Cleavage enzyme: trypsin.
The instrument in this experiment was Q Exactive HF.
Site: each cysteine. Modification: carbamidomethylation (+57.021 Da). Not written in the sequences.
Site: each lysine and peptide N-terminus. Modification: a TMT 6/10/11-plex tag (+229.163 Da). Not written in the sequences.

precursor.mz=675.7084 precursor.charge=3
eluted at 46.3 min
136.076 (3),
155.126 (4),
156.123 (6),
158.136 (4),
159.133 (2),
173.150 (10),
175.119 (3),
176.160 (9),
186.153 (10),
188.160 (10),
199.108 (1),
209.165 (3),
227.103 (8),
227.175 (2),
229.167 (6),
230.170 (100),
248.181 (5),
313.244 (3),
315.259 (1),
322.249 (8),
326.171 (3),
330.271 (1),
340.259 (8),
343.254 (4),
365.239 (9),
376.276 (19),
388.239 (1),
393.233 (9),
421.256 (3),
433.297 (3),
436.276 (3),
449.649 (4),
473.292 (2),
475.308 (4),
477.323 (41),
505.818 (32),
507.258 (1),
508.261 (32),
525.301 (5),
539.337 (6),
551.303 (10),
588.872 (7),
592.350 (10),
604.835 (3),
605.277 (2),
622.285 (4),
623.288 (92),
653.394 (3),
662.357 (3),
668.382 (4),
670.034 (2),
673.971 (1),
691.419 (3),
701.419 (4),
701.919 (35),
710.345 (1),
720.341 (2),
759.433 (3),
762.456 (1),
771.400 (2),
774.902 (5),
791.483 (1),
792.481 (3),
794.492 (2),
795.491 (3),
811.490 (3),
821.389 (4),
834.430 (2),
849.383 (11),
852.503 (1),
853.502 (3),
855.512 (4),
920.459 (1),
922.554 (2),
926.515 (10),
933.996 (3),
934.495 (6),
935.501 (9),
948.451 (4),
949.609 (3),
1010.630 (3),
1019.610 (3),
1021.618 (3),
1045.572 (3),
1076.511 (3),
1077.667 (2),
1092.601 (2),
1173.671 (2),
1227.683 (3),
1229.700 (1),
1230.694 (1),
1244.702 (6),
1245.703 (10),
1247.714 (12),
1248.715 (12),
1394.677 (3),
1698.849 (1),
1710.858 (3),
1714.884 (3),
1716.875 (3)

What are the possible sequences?
1) YDDPEVQKDTK: 0.99

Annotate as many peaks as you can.
y1 (376.276); y2 (477.323); y3 (592.350); y4 (949.609); y4 2+ (475.308); y5 (1077.667); y5 2+ (539.337); y6 2+ (588.872); y7 2+ (653.394); y8 2+ (701.919); y9 2+ (759.433); b1 (393.233); b2 (508.261); b3 (623.288); b4 (720.341); b5 (849.383); b6 (948.451); b7 (1076.511); b9 2+ (774.902); b3-H2O (605.277); a1 (365.239); a5 (821.389); a6 (920.459); parent-NH3 3+ (670.034); PE-CO internal (199.108); PE internal (227.103); PEV internal (326.171); KD internal (473.292); PEVQK internal (811.490); PEVQKD internal (926.515); Y immonium (136.076); whole tag (230.170)

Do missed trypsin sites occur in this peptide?
1 (after K8).

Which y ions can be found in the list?
y1, y2, y3, y4, y5, y6, y7, y8 and y9.